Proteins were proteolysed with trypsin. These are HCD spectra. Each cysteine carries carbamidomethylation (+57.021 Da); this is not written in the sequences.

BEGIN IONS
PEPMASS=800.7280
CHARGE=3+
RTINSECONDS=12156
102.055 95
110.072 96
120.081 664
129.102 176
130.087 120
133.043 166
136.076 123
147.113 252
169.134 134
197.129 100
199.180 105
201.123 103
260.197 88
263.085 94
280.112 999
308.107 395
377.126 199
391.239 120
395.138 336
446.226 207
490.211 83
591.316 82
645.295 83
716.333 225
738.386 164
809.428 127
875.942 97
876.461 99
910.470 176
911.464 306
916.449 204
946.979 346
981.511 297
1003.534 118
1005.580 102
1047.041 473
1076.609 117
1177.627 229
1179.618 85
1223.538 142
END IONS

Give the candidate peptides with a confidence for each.
#1 CFSLAATRSNDPVATAFAEMLK - 0.99

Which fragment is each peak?
102.055 [immonium E], 120.081 [immonium F], 129.102 [y1-H2O], 130.087 [y1-NH3], 133.043 [a1], 147.113 [y1], 169.134 [PV-CO internal], 197.129 [PV internal], 201.123 [SL internal], 260.197 [y2], 280.112 [a2], 308.107 [b2], 377.126 [b3-H2O], 391.239 [y3], 395.138 [b3], 490.211 [b4-H2O], 591.316 [y5], 738.386 [y6], 809.428 [y7], 875.942 [y16²⁺], 910.470 [y8], 911.464 [y17²⁺], 946.979 [y18²⁺], 981.511 [y9], 1003.534 [y19²⁺], 1047.041 [y20²⁺], 1177.627 [y11], 1223.538 [b11]